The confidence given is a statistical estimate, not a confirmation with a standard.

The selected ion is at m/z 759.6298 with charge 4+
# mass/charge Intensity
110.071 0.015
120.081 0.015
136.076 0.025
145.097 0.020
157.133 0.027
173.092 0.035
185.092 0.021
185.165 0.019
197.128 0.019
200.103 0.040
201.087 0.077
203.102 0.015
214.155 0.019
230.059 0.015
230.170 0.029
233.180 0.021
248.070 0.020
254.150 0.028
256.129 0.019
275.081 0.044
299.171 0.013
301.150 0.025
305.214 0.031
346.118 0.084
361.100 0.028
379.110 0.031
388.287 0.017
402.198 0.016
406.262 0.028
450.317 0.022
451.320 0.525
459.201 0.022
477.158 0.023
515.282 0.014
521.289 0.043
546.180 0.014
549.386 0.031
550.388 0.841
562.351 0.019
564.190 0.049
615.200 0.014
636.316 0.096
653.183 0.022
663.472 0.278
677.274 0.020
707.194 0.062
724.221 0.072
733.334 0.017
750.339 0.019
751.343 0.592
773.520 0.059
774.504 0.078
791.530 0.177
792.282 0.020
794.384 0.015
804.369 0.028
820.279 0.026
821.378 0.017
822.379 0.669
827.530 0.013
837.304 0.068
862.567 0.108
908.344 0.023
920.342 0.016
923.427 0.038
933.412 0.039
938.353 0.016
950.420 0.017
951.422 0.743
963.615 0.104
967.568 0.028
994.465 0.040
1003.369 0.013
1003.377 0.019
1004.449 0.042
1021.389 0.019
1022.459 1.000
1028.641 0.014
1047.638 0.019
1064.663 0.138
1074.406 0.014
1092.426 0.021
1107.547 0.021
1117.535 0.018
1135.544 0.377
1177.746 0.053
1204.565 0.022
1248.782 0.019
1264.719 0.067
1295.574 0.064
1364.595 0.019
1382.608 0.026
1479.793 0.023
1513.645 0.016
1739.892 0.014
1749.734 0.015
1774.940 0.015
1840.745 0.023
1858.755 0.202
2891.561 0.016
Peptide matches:
1) (tmtpro)-TDDDAEAIC(cam)SMC(cam)NALTTAQIVK(tmtpro) (0.99)
Modifications: a TMTpro tag on the N-terminus, carbamidomethylation on C9, carbamidomethylation on C12 and a TMTpro tag on K22 | Formula: C113[13C]14H213N29[15N]4O45S3 | Theoretical neutral mass: 3034.4907 Da | Share of listed intensity explained: 86% | Observed mass: 3034.490 Da | Residues the ladder does not order: C12-N13
Fragment matches: y1 451.320, y2 550.388, y3 663.472, y4 791.530, y5 862.567, y6 963.615, y7 1064.663, y8 1177.746, y9 1248.782, b1 406.262, b2 521.289, b3 636.316, b4 751.343, b5 822.379, b6 951.422, b7 1022.459, b8 1135.544, b9 1295.574, b10 1382.608, b11 1513.645, b14 1858.755, y4-H2O 773.520, y4-NH3 774.504, y7-NH3 1047.638, b4-H2O 733.334, b5-H2O 804.369, b6-H2O 933.412, b7-H2O 1004.449, b8-H2O 1117.535, b10-H2O 1364.595, b14-H2O 1840.745, a5 794.384, a6 923.427, a7 994.465, a8 1107.547, int(TA-CO) 145.097, int(TA) 173.092, int(TT-H2O) 185.092, int(AQ) 200.103, int(AE) 201.087, int(TT) 203.102, int(C(cam)S-H2O) 230.059, int(C(cam)S) 248.070, int(C(cam)N) 275.081, int(NAL) 299.171, int(TAQ) 301.150, int(C(cam)NA) 346.118, int(C(cam)SM-H2O) 361.100, int(C(cam)SM) 379.110, int(TTAQ) 402.198, int(C(cam)NAL) 459.201, int(MC(cam)NA) 477.158, tag ion 305.214

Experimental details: Material from Rattus norvegicus was analysed. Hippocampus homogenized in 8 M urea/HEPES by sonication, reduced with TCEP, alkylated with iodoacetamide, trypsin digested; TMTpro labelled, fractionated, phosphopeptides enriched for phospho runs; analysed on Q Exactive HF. Protease for the digest: trypsin. What were the spectra measured on? Q Exactive HF.